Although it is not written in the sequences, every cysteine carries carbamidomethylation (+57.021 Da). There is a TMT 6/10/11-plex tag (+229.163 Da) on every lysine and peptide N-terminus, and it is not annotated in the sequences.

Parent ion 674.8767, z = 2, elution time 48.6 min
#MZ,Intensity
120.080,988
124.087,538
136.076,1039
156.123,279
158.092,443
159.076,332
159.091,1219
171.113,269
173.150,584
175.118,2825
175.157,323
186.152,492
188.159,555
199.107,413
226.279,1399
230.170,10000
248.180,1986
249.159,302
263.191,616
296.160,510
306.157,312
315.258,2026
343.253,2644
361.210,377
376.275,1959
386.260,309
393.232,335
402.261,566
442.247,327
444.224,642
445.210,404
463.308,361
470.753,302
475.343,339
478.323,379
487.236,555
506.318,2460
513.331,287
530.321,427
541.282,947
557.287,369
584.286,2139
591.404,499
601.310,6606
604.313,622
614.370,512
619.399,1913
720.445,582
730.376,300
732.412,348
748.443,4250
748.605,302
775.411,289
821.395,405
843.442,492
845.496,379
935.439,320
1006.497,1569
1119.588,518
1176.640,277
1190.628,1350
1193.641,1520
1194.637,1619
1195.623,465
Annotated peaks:
175.118 → y1 +R
306.157 → y2 +M
601.310 → y5 +PPT
843.442 → y7 +LE
1006.497 → y8 +Y
343.253 → b1 +I
506.318 → b2 +Y
619.399 → b3 +L
748.443 → b4 +E
845.496 → b5 +P
158.092 → y1-NH3
487.236 → y4-NH3
584.286 → y5-NH3
315.258 → a1
478.323 → a2
591.404 → a3
720.445 → a4
171.113 → internal PT-CO
199.107 → internal PT
296.160 → internal PPT
136.076 → imm Y
230.170 → cleaved tag
Hits:
#1 IYLEPPTMR (99%)
Share of listed intensity explained: 62% | Bond coverage: 7 of 8 | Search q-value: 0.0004 | From protein: Golgi phosphoprotein 3-like (GOLPH3L, Q9H4A5) | Residues: 89-97 | Protein's organism: Homo sapiens

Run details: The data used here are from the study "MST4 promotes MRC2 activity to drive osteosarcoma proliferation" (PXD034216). Sampled organism(s): Homo sapiens. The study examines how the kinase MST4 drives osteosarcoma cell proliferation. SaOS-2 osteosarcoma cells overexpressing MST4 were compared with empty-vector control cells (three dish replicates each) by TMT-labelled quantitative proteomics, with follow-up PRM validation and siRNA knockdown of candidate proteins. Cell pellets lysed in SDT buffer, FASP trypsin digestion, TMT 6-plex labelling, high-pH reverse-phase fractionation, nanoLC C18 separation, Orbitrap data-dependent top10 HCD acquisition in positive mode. The sample: strain: SaOS-2; material: osteosarcoma cells; tmt mix: MST4 overexpression and empty vector control, three replicates each. Protease: trypsin. The fragmentation method was HCD, and the measurements were made on Orbitrap Fusion.